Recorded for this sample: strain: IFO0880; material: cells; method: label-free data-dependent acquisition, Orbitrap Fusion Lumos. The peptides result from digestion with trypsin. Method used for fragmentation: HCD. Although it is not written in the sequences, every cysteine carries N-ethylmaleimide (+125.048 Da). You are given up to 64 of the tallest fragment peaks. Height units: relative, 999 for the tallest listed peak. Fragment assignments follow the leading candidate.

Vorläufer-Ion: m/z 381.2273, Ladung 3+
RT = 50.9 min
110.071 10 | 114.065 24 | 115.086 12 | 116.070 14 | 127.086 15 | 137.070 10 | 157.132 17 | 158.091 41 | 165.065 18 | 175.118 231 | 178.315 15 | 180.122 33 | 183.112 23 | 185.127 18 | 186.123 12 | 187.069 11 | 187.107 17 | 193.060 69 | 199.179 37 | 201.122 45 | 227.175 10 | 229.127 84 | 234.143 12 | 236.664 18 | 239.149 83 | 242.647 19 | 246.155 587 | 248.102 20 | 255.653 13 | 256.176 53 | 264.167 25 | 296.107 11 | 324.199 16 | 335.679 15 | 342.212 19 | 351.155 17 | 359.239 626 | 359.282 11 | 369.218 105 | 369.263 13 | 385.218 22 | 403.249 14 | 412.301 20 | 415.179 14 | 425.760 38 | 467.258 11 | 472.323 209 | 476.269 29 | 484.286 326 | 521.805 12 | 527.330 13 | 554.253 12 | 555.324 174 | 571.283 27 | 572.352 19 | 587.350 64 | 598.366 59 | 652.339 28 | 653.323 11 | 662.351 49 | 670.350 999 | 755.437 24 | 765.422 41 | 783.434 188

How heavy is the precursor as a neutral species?
Take the m/z, subtract 1.00728, multiply what remains by 3, and you get 1140.660 Da.

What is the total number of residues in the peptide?
A total of 10 residues.

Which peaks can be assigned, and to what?
* 175.118 = y1 +R
* 246.155 = y2 +A
* 359.239 = y3 +I
* 180.122 = y3(2+)
* 472.323 = y4 +L
* 236.664 = y4(2+)
* 587.350 = y5 +D
* 521.805 = y9(2+)
* 256.176 = b2 +VR
* 369.263 = b3 +L
* 484.286 = b4 +D
* 242.647 = b4(2+)
* 555.324 = b5 +A
* 670.350 = b6 +D
* 335.679 = b6(2+)
* 783.434 = b7 +L
* 158.091 = y1-17
* 229.127 = y2-17
* 342.212 = y3-17
* 239.149 = b2-17
* 467.258 = b4-17
* 652.339 = b6-18
* 653.323 = b6-17
* 765.422 = b7-18
* 527.330 = a5
* 755.437 = a7
* 157.132 = IA-28 internal
* 185.127 = IA internal
* 187.069 = DA internal
* 199.179 = LI-28 internal
* 227.175 = LI internal
* 385.218 = RLD internal
* 415.179 = LDAD internal

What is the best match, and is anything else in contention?
VRLDADLIAR (prob. 99%)